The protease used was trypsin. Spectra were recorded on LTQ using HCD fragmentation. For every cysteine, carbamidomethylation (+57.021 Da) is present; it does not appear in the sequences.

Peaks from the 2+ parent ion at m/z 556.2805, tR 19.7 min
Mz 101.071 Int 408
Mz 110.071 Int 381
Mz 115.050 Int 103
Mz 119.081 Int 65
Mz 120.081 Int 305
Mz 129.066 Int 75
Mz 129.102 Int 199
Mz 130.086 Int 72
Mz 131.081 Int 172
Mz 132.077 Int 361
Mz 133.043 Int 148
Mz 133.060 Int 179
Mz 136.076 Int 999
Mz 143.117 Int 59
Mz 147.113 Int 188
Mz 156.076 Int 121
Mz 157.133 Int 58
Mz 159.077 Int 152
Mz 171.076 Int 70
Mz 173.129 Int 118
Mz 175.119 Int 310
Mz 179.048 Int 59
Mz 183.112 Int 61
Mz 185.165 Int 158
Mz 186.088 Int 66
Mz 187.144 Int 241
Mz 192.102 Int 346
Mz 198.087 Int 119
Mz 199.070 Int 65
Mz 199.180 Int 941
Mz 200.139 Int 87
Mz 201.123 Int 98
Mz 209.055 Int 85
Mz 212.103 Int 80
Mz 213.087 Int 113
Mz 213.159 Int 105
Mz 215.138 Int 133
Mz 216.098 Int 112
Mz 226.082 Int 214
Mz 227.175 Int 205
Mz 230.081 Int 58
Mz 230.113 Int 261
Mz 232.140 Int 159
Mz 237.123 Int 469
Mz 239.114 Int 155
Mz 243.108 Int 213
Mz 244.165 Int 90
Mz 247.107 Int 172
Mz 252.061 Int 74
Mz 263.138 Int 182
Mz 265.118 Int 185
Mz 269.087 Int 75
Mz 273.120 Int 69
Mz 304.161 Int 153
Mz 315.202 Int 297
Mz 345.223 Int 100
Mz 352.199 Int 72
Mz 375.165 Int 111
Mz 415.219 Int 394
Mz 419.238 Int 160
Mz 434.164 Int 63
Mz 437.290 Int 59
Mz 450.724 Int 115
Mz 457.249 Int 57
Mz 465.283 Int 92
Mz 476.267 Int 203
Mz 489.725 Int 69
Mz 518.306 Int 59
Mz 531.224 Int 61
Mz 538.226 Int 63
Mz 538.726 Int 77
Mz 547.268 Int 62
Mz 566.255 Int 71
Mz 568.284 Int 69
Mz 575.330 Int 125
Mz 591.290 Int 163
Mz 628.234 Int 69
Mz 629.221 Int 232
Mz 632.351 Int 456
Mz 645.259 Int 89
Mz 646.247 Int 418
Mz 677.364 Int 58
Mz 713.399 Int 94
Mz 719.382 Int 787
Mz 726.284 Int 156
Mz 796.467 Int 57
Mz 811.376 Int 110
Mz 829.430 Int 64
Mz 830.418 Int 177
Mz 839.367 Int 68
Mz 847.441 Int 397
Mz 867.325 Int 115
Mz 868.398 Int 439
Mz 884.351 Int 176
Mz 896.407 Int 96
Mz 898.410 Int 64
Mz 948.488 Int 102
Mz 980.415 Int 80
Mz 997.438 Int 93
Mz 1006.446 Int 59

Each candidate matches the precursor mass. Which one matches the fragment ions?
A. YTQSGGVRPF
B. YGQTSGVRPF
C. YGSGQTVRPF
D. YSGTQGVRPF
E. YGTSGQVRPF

A, YTQSGGVRPF.

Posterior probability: 99%
Peak identities: 136.076 imm. Y, 719.382 y7+, 237.123 a2+, 632.351 y6+, 101.071 imm. Q, 847.441 y8+, 415.219 y8-H2O++, 120.081 imm. F, 265.118 b2+, 263.138 y2+, 830.418 y8-NH3+, 247.107 b2-H2O+, 419.238 y3+, 575.330 y5+, 375.165 b3-H2O+, 948.488 y9+, 273.120 QSG internal, 829.430 y8-H2O+, 518.306 y4+